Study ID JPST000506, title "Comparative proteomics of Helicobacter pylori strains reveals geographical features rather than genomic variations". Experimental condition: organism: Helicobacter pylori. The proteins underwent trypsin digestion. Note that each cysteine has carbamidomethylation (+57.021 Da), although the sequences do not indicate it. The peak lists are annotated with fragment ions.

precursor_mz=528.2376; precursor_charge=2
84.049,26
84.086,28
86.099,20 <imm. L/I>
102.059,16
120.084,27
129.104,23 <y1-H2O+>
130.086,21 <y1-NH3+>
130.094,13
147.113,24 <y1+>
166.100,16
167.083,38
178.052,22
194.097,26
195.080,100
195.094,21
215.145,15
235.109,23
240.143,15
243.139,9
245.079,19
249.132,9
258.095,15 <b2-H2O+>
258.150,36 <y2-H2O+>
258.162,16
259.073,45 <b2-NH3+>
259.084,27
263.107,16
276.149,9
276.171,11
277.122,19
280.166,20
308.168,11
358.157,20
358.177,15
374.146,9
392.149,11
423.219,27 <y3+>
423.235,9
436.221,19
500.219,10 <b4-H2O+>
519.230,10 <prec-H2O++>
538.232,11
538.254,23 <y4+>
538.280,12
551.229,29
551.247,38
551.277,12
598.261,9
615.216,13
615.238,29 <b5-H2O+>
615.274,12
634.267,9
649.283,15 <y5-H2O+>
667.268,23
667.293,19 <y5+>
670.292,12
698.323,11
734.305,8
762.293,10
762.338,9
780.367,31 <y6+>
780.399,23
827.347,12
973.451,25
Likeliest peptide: QM(+15.99)LEDFEK (confidence 0.99)
Mods: oxidation on M2
Mass error: -3.3 ppm
Bond coverage: 5 of 7
From protein: Trigger factor (tig, P56420)
Organism: Helicobacter pylori
Residues whose order the peaks leave open: Q1-M2, F6-E7